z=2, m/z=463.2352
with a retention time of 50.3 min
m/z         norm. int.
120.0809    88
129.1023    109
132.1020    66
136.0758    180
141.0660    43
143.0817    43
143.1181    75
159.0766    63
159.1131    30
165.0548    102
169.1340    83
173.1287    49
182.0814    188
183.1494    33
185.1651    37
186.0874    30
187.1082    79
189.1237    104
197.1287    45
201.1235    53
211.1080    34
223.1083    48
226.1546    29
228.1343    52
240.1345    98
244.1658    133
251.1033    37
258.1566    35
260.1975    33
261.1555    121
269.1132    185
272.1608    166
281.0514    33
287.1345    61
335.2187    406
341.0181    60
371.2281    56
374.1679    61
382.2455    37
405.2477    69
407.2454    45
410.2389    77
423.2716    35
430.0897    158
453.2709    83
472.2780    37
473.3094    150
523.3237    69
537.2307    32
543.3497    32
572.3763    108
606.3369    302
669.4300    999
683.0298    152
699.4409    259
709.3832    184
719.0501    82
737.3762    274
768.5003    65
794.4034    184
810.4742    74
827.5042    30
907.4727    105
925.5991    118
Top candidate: SALVTGQSY (almost certain)
PTMs: none; Calculated mass: 924.4553 Da; Bond coverage: 6 of 8; Protein: UV excision repair protein RAD23 homolog B (RAD23B, P54727); Organism: Homo sapiens; Observed mass: 924.456 Da; Order not shown by the fragments: S1-A2, G6-Q7
Peak assignments: y1 at 182.08, y2 at 269.11, Imm-Y at 136.08, b3 at 272.16, a3 at 244.17, b2 at 159.08, b4 at 371.23, b2-H2O at 141.07, b5 at 472.28, y2-H2O at 251.10, y5-H2O at 537.23

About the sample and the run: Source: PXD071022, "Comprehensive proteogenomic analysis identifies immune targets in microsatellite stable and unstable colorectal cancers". The material is from Homo sapiens. Sample conditions: material: primary tumor tissue (colon); clinical group: colorectal adenocarcinoma; extract: HLA class I peptides (W6/32 immunoprecipitation). No protease was used to prepare these peptides. The instrument was Orbitrap Ascend.